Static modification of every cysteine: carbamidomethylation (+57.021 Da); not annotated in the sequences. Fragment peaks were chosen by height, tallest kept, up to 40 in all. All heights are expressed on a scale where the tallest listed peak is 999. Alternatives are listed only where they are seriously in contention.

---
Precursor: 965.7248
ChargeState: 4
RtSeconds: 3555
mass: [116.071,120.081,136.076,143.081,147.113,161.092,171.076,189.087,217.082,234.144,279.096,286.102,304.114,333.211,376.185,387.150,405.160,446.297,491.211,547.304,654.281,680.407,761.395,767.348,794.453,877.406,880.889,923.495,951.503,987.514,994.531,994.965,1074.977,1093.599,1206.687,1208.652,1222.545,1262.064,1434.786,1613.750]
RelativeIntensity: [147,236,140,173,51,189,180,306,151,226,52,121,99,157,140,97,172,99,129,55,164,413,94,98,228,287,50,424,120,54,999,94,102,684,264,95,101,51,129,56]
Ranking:
1) STDTFNYATYHTLEEIYDFLDLLVAENPHLVSK with an M+1 precursor 90%
Formula: C177H260N40O57 | Theoretical neutral mass: 3857.8676 Da | Explained intensity: 77% | Bond coverage: 14 of 32 | Source protein: Carboxypeptidase A1 (CPA1, P15085) | Precursor neutral mass: 3858.870 Da (M+1 peak)
Annotated peaks:
imm F: 120.081
imm Y: 136.076
y1: 147.113
a2: 161.092
b2-H2O: 171.076
b2: 189.087
int(TD): 217.082
y2: 234.144
int(YD): 279.096
b3-H2O: 286.102
b3: 304.114
y3: 333.211
int(DFL): 376.185
b4-H2O: 387.150
b4: 405.160
y4: 446.297
int(DFLD): 491.211
y10++: 547.304
y6: 680.407
y7: 794.453
y8: 923.495
y9: 994.531
y10: 1093.599
y11: 1206.687
y13: 1434.786

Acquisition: In terms of species, the sample is from Homo sapiens. The digest was prepared with trypsin. The peptide ions were fragmented by HCD.